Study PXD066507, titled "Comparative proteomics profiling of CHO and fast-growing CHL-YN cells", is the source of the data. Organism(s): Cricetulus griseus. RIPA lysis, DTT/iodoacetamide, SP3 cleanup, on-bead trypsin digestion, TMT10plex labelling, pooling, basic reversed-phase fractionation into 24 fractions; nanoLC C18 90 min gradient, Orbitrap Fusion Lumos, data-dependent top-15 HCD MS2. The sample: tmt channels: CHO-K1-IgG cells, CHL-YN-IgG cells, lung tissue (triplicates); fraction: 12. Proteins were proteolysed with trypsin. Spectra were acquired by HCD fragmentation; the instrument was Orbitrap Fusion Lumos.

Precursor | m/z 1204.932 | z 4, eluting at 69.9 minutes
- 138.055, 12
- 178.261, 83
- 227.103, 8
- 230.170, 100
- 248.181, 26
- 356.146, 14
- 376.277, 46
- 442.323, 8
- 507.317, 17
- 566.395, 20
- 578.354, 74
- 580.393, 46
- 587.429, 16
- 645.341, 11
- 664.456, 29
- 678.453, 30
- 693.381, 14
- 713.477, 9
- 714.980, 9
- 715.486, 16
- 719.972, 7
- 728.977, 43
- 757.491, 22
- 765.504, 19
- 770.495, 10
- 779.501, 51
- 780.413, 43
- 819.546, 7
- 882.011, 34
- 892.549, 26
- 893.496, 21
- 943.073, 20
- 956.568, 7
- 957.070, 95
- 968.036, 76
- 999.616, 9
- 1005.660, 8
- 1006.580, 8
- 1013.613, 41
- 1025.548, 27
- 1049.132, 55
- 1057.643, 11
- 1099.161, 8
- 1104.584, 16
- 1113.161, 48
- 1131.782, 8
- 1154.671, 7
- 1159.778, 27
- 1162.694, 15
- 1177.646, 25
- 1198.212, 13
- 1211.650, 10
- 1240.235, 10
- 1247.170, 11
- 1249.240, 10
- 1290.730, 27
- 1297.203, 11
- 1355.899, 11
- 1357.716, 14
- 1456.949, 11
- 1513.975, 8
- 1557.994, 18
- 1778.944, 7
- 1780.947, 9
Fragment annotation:
y1 376.277
y2 507.317
y3 578.354
y4 693.381
y5 780.413
y6 893.496
y7 1006.580
y9 1177.646
y10 1290.730
y12(2+) 882.011
y14(2+) 968.036
y15(2+) 1025.548
y17(2+) 1104.584
y19(2+) 1211.650
y20(2+) 1247.170
y30(2+) 1780.947
b1 587.429
b2 715.486
b4 1159.778
b4(2+) 580.393
b6 1355.899
b6(2+) 678.453
b7 1456.949
b7(2+) 728.977
b8 1557.994
b8(2+) 779.501
b10(2+) 892.549
b11(2+) 957.070
b12(2+) 1013.613
b13(2+) 1049.132
b14(2+) 1113.161
b15(2+) 1162.694
b16(2+) 1198.212
b7-18(2+) 719.972
b8-18(2+) 770.495
a4 1131.782
int. PE 227.103
int. PEE 356.146
int. N[Deamidated]GDK[TMT6plex] 645.341
tag ion 230.170
Peptide call: [TMT6plex]-K[TMT6plex]QSK[TMT6plex]PVTTPEEIAQVATISAN[Deamidated]GDK[TMT6plex]DIGNIISDAMK[TMT6plex], probability 0.98
Formula: C196[13C]20H364N47[15N]5O67S; Matched intensity: 76%; Bond coverage: 27 of 34; Order not fixed by the main ion series: S3-K4, P9-E10, T17-I18, S19-A20, G22-D23, K24-D25, G27-N28